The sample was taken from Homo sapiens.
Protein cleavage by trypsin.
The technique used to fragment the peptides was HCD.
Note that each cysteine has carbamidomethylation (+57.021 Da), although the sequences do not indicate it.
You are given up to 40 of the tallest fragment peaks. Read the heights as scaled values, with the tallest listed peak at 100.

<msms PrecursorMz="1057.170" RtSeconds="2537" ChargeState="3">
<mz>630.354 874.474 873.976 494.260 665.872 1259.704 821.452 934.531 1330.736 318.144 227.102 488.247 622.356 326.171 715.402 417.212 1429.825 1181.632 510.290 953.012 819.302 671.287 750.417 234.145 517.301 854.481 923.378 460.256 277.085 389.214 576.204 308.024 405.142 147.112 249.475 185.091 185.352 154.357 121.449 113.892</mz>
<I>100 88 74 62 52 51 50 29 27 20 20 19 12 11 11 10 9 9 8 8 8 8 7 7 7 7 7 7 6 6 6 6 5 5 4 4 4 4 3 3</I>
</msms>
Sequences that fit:
#1 (ac)-MEQNGIMSTACGTPGYVAPEVLAQKPYSK	0.90
Modified residues: acetylation on the N-terminus | Chemical formula: C137H217N35O45S3 | Intensity explained: 88% | Cleavages seen: 13 of 28
Annotated peaks:
| m/z | ion |
|---|---|
| 147.112 | y1 |
| 234.145 | y2 |
| 494.260 | y4 |
| 622.356 | y5 |
| 750.417 | y6 |
| 821.452 | y7 |
| 934.531 | y8 |
| 517.301 | y9²⁺ |
| 1259.704 | y11 |
| 630.354 | y11²⁺ |
| 1330.736 | y12 |
| 665.872 | y12²⁺ |
| 1429.825 | y13 |
| 715.402 | y13²⁺ |
| 873.976 | y16²⁺ |
| 953.012 | y18²⁺ |
| 227.102 | internal-PE |
| 318.144 | internal-PGY |
| 326.171 | internal-PEV |
| 417.212 | internal-PGYV |
| 488.247 | internal-PGYVA |
| 510.290 | internal-PEVLA |
| 874.474 | y16²⁺ isotope |